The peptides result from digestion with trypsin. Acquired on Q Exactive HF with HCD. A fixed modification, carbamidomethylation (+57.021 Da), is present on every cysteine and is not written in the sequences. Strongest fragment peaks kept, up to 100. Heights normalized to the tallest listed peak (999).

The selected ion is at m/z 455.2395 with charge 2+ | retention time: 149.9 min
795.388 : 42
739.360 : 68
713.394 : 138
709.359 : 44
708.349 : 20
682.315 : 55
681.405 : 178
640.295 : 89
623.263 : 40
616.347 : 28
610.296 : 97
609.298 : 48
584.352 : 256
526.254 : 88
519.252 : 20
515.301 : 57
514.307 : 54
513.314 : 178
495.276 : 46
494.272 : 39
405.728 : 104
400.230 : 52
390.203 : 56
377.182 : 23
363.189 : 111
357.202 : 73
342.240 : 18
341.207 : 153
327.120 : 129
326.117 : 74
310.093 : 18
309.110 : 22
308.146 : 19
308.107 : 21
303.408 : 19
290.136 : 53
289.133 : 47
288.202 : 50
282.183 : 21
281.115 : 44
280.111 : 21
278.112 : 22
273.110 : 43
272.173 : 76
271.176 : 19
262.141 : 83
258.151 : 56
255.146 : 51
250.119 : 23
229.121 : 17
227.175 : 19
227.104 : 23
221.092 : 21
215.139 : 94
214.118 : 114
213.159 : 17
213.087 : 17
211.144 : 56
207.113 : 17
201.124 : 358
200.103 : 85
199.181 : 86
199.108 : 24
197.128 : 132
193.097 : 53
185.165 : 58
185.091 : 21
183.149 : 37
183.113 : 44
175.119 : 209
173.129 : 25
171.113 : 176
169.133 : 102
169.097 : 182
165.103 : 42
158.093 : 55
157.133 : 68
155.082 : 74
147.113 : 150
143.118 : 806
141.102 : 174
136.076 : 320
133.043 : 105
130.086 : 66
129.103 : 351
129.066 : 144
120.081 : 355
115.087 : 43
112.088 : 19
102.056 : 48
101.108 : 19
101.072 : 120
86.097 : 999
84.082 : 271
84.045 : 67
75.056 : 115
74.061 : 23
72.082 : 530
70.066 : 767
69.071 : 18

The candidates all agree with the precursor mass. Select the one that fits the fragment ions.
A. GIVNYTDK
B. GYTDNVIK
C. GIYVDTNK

A - GIVNYTDK. Match counts for b and y ions: 7 for A, 2 for B and 3 for C.

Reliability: 99%
Assignments: 72.082 Imm-V, 74.061 Imm-T, 84.082 Imm-K-NH3, 86.097 Imm-L/I, 101.108 Imm-K, 129.103 y1-H2O, 130.086 y1-NH3, 136.076 Imm-Y, 143.118 a2, 147.113 y1, 171.113 b2, 262.141 y2, 363.189 y3, 377.182 internal VNY, 526.254 y4, 623.263 y5-NH3, 640.295 y5, 739.360 y6